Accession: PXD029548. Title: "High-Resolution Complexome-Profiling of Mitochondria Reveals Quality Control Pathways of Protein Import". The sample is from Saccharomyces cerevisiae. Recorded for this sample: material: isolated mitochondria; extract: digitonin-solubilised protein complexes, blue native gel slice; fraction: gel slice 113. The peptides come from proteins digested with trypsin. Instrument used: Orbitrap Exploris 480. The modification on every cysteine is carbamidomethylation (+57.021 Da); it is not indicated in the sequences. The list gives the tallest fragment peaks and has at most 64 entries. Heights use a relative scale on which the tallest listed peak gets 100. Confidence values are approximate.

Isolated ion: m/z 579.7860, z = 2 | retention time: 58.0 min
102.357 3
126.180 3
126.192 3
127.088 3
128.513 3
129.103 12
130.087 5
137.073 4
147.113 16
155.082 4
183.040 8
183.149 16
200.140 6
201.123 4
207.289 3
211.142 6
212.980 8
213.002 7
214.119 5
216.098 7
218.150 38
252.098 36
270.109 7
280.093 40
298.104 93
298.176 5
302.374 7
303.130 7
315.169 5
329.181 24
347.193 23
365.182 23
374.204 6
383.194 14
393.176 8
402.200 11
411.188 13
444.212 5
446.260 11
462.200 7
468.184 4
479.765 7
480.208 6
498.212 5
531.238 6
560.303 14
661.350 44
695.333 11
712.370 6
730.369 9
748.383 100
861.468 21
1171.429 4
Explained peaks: 147.113 y1, 218.150 y2, 347.193 y3, 446.260 y4, 560.303 y5, 661.350 y6, 748.383 y7, 861.468 y8, 479.765 y9++, 298.104 b3, 411.188 b4, 129.103 y1-H2O, 130.087 y1-NH3, 200.140 y2-H2O, 201.123 y2-NH3, 329.181 y3-H2O, 730.369 y7-H2O, 183.040 b2-H2O, 280.093 b3-H2O, 393.176 b4-H2O, 480.208 b5-H2O, 270.109 a3, 383.194 a4, 127.088 internal-GP-CO, 155.082 internal-GP, 183.149 internal-PL-CO, 211.142 internal-PL, 214.119 internal-NV, 216.098 internal-TN, 298.176 internal-PLS, 303.130 internal-STN, 402.200 internal-STNV, 444.212 internal-TNVE
Top hit: (+27.99)-DGPLSTNVEAK
Confidence: good
Close rivals: none
Mods: formylation on the N-terminus | Precursor error: +0.9 ppm | Backbone bonds with an ion: 9 of 10 | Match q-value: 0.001 | Protein: Non-selective voltage-gated ion channel 1 (POR1, P04840) | Observed mass: 1157.557 Da